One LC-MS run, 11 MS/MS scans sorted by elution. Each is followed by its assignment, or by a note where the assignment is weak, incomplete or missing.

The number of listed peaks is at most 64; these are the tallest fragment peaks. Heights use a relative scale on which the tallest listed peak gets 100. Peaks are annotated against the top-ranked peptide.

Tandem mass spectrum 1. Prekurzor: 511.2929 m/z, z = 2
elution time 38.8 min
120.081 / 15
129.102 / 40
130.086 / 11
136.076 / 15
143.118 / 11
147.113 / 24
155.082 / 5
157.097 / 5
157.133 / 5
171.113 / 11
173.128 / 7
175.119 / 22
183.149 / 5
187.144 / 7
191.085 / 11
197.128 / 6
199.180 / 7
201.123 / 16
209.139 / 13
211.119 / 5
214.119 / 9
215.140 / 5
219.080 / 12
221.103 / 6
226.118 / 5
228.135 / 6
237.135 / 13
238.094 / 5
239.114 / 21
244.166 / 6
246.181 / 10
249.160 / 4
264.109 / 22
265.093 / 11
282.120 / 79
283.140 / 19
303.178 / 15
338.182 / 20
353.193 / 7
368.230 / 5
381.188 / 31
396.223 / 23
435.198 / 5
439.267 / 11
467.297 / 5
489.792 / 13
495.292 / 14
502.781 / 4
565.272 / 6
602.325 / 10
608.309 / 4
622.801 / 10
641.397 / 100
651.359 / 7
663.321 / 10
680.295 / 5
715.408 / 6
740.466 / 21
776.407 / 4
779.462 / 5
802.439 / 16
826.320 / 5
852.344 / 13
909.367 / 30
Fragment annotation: y1 +K at 147.113, y2 +V at 246.181, y4²⁺ +QI at 244.166, y6 +PG at 641.397, y7 +V at 740.466, y8²⁺ +H at 439.267, b2 +(carb)-TH at 282.120, b3 +V at 381.188, b6 +PGQ at 663.321, b7 +I at 776.407, y1-H2O at 129.102, y1-NH3 at 130.086, b2-H2O at 264.109, a3 at 353.193, p-NH3²⁺ at 502.781, int. PGQ at 283.140, int. PGQI at 396.223, int. PGQIV at 495.292
Leading candidate: (carb)-THVPGQIVK
ID confidence: 85%

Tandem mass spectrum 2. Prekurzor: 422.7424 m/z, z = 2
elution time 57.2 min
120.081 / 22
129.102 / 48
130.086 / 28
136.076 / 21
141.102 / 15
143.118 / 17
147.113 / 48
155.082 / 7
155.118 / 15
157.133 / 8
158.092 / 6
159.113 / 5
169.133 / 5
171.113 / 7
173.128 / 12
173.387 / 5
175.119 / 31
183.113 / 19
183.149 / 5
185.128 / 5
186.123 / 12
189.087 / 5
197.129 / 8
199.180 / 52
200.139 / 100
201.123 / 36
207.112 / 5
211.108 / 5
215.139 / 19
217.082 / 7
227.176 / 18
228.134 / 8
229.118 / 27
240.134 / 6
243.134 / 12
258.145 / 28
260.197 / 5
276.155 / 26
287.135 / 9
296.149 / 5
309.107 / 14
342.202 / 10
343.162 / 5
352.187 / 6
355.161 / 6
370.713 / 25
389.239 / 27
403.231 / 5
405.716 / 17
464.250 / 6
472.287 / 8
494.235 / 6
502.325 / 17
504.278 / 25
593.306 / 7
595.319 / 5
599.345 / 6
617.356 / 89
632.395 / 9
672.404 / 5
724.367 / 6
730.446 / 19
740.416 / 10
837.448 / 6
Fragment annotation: y1 +K at 147.113, y2 +E at 276.155, y3 +L at 389.239, y4 +L at 502.325, y5 +D at 617.356, b2 +NL at 228.134, b3 +D at 343.162, y1-H2O at 129.102, y1-NH3 at 130.086, y2-H2O at 258.145, y5-H2O at 599.345, b2-NH3 at 211.108, a2 at 200.139, int. LDL at 342.202
Leading candidate: NLDLLEK
ID confidence: 85%

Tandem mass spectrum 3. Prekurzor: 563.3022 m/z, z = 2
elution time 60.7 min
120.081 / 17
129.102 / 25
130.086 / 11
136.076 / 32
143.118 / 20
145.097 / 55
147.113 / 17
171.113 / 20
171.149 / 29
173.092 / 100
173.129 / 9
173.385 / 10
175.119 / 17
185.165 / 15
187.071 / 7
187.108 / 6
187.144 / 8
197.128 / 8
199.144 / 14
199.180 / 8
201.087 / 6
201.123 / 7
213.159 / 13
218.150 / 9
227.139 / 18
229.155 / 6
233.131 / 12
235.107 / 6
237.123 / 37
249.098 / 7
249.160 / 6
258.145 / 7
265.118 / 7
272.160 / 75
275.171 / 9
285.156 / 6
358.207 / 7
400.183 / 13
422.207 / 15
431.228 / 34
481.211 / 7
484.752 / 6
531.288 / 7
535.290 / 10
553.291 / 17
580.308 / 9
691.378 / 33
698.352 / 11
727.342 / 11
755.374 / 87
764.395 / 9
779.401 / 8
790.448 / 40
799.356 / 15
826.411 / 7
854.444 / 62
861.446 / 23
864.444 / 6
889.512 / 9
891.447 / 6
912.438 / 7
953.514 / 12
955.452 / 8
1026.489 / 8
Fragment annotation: y1 +K at 147.113, y2 +Q at 275.171, y3 +M(ox) at 422.207, y4 +L at 535.290, y5 +Y at 698.352, y6 +G at 755.374, y7 +V at 854.444, y8 +V at 953.514, b2 +TA at 173.092, b3 +V at 272.160, y1-H2O at 129.102, y1-NH3 at 130.086, y2-NH3 at 258.145, y3-CH4SO at 358.207, y6-CH4SO at 691.378, y7-CH4SO at 790.448, y8-CH4SO at 889.512, a2 at 145.097, int. AV-CO at 143.118, int. AV at 171.113, int. VV-CO at 171.149, int. VV at 199.144, int. GYLM(ox) at 481.211, imm Y at 136.076
Leading candidate: TAVVGYLM(ox)QK
ID confidence: 99%

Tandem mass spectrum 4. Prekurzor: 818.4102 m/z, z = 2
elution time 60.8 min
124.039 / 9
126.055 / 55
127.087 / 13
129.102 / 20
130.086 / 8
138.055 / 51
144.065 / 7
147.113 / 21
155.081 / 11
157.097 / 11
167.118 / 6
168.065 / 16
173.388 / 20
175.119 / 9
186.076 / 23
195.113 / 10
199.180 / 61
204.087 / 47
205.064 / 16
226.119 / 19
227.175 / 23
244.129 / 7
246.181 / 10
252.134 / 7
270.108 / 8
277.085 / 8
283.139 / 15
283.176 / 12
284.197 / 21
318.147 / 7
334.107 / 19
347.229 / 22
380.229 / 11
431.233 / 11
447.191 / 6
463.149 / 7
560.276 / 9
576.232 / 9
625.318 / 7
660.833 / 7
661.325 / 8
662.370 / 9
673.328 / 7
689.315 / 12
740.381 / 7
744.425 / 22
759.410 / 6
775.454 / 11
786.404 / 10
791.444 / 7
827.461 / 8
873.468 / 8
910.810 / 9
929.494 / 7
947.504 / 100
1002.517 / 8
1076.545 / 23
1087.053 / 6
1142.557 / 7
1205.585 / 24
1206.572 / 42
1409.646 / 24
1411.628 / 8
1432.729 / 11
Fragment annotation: y1 +K at 147.113, y2 +V at 246.181, y3 +T at 347.229, y7 at 947.504, y8 +E at 1076.545, y9 +E at 1205.585, y11 +GM(ox) at 1409.646, b2 +IL at 227.175, b3 +G at 284.197, b4 +M(ox) at 431.233, b5 +E at 560.276, b6 +E at 689.315, y1-H2O at 129.102, y1-NH3 at 130.086, y7-H2O at 929.494, b6-CH4SO at 625.318, a2 at 199.180, a6 at 661.325, int. LGM(ox) at 318.147, int. GM(ox)E at 334.107, int. LGM(ox)E at 447.191, int. GM(ox)EE at 463.149
Leading candidate: ILGM(ox)EEPSN(hexnac)VTVK
ID confidence: 70%
Lower-ranked matches: ILGM(ox)EEPS(hexnac)NVTVK (20%)
Same sequence; the site is what is uncertain.

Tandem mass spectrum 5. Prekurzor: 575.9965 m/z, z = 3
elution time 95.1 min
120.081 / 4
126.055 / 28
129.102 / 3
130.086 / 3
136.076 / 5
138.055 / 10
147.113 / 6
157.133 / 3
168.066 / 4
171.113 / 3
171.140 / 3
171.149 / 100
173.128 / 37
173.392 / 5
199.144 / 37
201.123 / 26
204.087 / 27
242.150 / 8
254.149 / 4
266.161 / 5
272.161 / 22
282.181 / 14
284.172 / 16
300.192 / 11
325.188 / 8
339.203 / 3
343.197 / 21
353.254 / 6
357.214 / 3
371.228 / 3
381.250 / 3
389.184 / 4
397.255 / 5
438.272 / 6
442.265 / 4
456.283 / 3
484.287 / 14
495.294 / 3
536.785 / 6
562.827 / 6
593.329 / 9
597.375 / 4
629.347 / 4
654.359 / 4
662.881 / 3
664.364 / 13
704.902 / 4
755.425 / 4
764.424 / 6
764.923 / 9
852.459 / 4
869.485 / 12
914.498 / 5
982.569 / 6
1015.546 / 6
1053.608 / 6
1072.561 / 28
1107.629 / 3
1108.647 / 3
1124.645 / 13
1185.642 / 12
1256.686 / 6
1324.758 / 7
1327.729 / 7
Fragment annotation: y1 +K at 147.113, y2 +H at 284.172, y3 +I at 397.255, y4 +S at 484.287, y5 +I at 597.375, y6 +N(hexnac) at 914.498, y7 +T at 1015.546, y8 +G at 1072.561, y8²⁺ at 536.785, y9 +L at 1185.642, y9²⁺ at 593.329, y10 +A at 1256.686, y11 +A at 1327.729, y11²⁺ at 664.364, y13²⁺ +TV at 764.424, b2 +VV at 199.144, b3 +T at 300.192, y1-H2O at 129.102, y1-NH3 at 130.086, y2-H2O at 266.161, y13-H2O²⁺ at 755.425, b3-H2O at 282.181, b4-H2O at 381.250, a2 at 171.149, int. VA at 171.113, int. VT-CO at 173.128, int. VT at 201.123, int. VAA at 242.150, int. TVA-H2O at 254.149, int. TVA at 272.161, int. TVAA at 343.197, int. VTVA at 371.228, y13²⁺ isotope at 764.923
Leading candidate: VVTVAALGTN(hexnac)ISIHK
ID confidence: 90%

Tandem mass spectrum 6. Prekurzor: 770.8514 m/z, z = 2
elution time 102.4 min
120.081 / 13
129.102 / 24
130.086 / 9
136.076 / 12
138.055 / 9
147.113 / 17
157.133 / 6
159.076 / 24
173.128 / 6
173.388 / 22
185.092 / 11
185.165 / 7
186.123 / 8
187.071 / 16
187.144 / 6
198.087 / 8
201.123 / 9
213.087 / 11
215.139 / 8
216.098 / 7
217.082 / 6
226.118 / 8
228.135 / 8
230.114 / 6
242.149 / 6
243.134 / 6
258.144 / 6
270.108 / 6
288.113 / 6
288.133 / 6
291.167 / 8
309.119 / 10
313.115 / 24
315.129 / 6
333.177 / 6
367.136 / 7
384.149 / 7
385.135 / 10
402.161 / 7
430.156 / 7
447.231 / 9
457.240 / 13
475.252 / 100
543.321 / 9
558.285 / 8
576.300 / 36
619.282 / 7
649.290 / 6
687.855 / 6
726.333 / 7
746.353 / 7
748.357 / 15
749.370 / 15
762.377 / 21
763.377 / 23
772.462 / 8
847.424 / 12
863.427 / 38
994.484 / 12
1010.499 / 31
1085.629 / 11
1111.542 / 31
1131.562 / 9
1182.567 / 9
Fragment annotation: y1 +K at 147.113, y3 +SG at 291.167, y5 +PS at 475.252, y6 +T at 576.300, y7 +W at 762.377, y8 +T at 863.427, y9 +F at 1010.499, y10 +T at 1111.542, b2 +DA at 187.071, b5 +S(fo)GA at 430.156, y1-H2O at 129.102, y1-NH3 at 130.086, y2-H2O at 186.123, y5-H2O at 457.240, y6-H2O at 558.285, a2 at 159.076, a5 at 402.161, int. PS at 185.092, int. GAT at 230.114, int. TW at 288.133, int. AS(fo)GA at 315.129, imm F at 120.081
Leading candidate: DAS(fo)GATFTWTPSSGK
ID confidence: 50%
Lower-ranked matches: DASGAT(fo)FTWTPSSGK (30%)
Same sequence; the site is what is uncertain.

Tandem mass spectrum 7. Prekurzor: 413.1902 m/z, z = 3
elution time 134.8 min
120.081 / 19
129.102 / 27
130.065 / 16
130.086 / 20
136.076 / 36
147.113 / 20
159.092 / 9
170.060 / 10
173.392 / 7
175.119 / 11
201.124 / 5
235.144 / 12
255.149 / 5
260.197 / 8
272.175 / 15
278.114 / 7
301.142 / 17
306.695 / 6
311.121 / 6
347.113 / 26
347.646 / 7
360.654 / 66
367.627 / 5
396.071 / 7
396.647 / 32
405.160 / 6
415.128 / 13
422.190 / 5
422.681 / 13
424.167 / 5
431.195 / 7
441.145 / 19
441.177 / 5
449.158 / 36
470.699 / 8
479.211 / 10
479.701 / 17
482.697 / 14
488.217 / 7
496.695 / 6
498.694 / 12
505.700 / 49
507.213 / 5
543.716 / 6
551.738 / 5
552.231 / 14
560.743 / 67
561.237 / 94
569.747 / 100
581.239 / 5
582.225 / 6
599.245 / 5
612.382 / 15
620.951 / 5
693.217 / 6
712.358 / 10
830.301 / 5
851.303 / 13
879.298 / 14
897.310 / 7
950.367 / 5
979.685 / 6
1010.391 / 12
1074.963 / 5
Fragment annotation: y1 +K at 147.113, y2 +I at 260.197, y4 +D(ca)W at 599.245, y6²⁺ +YV at 431.195, y7²⁺ +N at 488.217, y8²⁺ +Y at 569.747, y1-H2O at 129.102, y1-NH3 at 130.086, y4-H2O at 581.239, y4-NH3 at 582.225, y6-H2O²⁺ at 422.190, y6-NH3²⁺ at 422.681, y7-H2O²⁺ at 479.211, y7-NH3²⁺ at 479.701, y8-H2O²⁺ at 560.743, y8-NH3²⁺ at 561.237, a2 at 235.144, int. YN at 278.114, int. YNY at 441.177, imm Y at 136.076, imm W at 159.092
Leading candidate: VYNYVDWIK plus a calcium ion in place of two protons (+37.947 Da), site not determined
ID confidence: 90%

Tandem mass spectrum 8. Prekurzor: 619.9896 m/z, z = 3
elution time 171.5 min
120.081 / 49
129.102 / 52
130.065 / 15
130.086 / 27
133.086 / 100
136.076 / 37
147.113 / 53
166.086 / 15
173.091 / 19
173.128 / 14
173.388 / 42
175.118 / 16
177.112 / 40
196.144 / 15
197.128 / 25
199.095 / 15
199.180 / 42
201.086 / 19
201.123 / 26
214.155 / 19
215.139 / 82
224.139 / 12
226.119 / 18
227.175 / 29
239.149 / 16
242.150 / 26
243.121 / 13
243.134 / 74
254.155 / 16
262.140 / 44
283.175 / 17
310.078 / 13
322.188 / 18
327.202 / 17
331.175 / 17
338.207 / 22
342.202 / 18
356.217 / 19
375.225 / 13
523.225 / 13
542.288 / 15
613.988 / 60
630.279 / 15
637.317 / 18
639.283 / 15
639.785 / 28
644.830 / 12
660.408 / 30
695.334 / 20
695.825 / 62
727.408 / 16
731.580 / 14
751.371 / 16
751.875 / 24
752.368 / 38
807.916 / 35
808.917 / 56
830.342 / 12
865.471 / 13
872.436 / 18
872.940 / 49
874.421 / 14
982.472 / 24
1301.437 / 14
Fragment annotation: y1 +K at 147.113, y2 +D at 262.140, y12²⁺ at 639.283, y13²⁺ +L at 695.825, y14²⁺ +L at 752.368, y15²⁺ +L at 808.917, b2 +QL at 242.150, y1-H2O at 129.102, y1-NH3 at 130.086, y12-H2O²⁺ at 630.279, b2-H2O at 224.139, b3-NH3 at 338.207, a2 at 214.155, p-H2O³⁺ at 613.988, imm F at 120.081
Leading candidate: QLLLLSLGTGTNSEFDK and a sodium ion in place of a proton (+21.982 Da), position not fixed by the fragments
ID confidence: 40%

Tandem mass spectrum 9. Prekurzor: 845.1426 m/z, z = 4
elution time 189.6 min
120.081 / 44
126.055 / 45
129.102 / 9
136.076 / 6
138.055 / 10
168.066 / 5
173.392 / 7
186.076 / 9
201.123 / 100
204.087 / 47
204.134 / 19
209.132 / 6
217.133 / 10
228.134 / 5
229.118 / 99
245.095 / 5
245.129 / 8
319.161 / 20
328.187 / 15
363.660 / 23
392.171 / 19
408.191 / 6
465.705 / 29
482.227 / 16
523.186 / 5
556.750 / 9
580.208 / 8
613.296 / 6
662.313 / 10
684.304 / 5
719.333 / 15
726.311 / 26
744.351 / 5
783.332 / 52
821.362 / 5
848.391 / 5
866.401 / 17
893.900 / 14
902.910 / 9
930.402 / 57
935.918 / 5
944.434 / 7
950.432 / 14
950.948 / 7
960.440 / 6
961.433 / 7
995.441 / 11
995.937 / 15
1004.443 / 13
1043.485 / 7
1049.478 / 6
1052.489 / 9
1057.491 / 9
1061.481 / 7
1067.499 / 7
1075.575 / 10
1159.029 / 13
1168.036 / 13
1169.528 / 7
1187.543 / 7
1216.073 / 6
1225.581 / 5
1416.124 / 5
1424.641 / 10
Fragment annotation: y2 +GK at 204.134, y3 +D at 319.161, y4 +Y at 482.227, y6 +PM(ox) at 726.311, y6²⁺ at 363.660, y7 +G at 783.332, y7²⁺ at 392.171, y8 +F at 930.402, y8²⁺ at 465.705, y9 +I at 1043.485, y11 +GS at 1187.543, b2 +DI at 229.118, b3 +V at 328.187, b16²⁺ at 1052.489, b19²⁺ +SGS at 1168.036, y1-H2O at 129.102, y6-CH4SO at 662.313, y7-CH4SO at 719.333, y8-CH4SO at 866.401, y11-H2O at 1169.528, y16-NH3²⁺ at 961.433, b19-H2O²⁺ at 1159.029, b20-NH3²⁺ at 1216.073, a2 at 201.123, int. PF-CO at 217.133, int. PM(ox) at 245.095, int. PF at 245.129, int. PFY at 408.191, int. PM(ox)YD at 523.186, int. PM(ox)YDG at 580.208, int. PFYFE at 684.304, int. PFYFEH at 821.362, imm F at 120.081, imm Y at 136.076
Leading candidate: DIVPFYFEHGPHIFN(hexnac)SSGSIFGPM(ox)YDGK
ID confidence: 20%
Lower-ranked matches: DIVPFYFEHGPHIFNS(hexnac)SGSIFGPM(ox)YDGK (5%); DIVPFYFEHGPHIFNSS(hexnac)GSIFGPM(ox)YDGK (5%)
Same sequence; the site is what is uncertain.

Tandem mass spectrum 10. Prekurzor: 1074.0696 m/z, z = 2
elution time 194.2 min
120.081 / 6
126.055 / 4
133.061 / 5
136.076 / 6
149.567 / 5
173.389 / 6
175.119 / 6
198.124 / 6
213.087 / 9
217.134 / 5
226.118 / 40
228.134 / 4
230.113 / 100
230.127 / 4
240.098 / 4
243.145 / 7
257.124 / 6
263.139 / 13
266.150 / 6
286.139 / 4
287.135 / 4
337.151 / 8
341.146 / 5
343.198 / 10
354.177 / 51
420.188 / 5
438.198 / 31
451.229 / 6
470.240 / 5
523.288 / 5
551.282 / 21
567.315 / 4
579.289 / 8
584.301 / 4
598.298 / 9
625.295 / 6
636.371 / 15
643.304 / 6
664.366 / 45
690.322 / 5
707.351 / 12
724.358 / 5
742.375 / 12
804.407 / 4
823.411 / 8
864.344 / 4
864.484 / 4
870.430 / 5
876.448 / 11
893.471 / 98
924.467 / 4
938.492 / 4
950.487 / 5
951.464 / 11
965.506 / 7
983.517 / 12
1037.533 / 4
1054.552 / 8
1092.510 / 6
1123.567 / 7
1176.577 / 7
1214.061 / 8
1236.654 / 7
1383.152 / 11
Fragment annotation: y1 +N at 133.061, y2 +P at 230.113, y3 +L at 343.198, y9 at 893.471, b3 +SAQ at 287.135, b7 at 643.304, b8 +V at 742.375, b9 +Q at 870.430, b10 +L at 983.517, b11 +A at 1054.552, y2-NH3 at 213.087, y9-NH3 at 876.448, b7-H2O at 625.295, b8-H2O at 724.358, b10-H2O at 965.506, b11-NH3 at 1037.533, b12-H2O at 1123.567, b13-H2O at 1236.654, int. PAG at 226.118, int. VQ at 228.134, int. PPA at 266.150, int. LGD at 286.139, int. PAGD at 341.146, int. PPAGD at 438.198, int. PPAGDI at 551.282, int. PAGDIL at 567.315
Leading candidate: SAQLGDAVQLASLPPAGDILPN
ID confidence: 90%

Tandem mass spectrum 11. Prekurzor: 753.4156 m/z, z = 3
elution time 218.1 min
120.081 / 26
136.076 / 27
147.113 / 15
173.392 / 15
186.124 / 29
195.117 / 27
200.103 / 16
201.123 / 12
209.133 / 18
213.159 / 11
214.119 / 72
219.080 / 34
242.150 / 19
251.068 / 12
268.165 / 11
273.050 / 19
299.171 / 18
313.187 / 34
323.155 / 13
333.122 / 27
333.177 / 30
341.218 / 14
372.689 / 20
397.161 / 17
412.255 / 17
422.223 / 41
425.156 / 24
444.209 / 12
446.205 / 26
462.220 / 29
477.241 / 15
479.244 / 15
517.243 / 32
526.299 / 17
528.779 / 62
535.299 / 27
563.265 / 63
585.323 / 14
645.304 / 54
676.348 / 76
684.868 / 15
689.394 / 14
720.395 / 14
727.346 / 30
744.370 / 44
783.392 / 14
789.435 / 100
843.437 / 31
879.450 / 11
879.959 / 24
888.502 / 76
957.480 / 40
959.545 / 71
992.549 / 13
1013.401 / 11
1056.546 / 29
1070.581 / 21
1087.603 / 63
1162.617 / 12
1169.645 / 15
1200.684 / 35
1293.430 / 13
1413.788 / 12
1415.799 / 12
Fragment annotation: y1 +K at 147.113, b2 +M(ox)A at 219.080, b3 +N at 333.122, b4 +L at 446.205, b5 +A at 517.243, b6 +Q at 645.304, b7 +V at 744.370, b8 +V at 843.437, b9 +N at 957.480, b10 +V at 1056.546, y6-NH3²⁺ at 323.155, b7-NH3 at 727.346, b10-CH4SO at 992.549, int. ANL at 299.171, int. LAQ at 313.187, int. VLQ at 341.218, int. LAQV at 412.255
Leading candidate: M(ox)ANLAQVVNVLQSVILTEGDK
ID confidence: 90%

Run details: The proteins had been digested by trypsin. These are HCD spectra acquired on Orbitrap Fusion.